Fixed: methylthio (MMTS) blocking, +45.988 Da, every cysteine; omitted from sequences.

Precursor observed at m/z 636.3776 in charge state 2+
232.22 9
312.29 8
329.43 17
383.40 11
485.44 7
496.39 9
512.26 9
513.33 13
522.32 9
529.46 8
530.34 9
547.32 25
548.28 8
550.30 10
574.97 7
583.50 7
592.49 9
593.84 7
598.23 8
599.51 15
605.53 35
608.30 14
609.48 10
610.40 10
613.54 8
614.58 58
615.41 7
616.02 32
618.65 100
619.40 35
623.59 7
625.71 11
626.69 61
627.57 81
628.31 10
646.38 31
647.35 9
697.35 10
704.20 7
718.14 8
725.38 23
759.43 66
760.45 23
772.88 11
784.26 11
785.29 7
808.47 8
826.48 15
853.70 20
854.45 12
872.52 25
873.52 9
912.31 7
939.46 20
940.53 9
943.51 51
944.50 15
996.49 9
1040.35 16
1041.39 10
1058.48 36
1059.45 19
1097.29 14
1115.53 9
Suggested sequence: GRDAIIVTLGTR, very high
Mods: none; Molecular formula: C54H98N18O17; Theoretical neutral mass: 1270.7357 Da; Share of listed intensity explained: 44%; Bonds covered: 9 of 11; Protein match: NAD(P)-binding domain-containing protein (BEMITA_LOCUS3700, A0A9P0A4I5); Protein's organism: Bemisia tabaci; Order not fixed by the main ion series: G1-R2, T11-R12
Annotation:
312.29,b3-NH3
513.33,b5
547.32,y5
548.28,y5 13C
608.30,b6-H2O
627.57,parent-H2O(2+)
646.38,y6
647.35,y6 13C
697.35,a7
725.38,b7
759.43,y7
760.45,y7 13C
808.47,b8-H2O
826.48,b8
872.52,y8
873.52,y8 13C
939.46,b9
940.53,b9 13C
943.51,y9
944.50,y9 13C
996.49,b10
1058.48,y10
1059.45,y10 13C

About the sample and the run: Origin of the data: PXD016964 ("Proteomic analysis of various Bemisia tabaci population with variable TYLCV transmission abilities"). Organism of origin: Bemisia tabaci. The sample: material: whole adult insects; medium: cotton seedlings. Digestion protease: trypsin. Instrument = LTQ Orbitrap Velos. Fragment masses are of low resolution, good to about 0.5 m/z.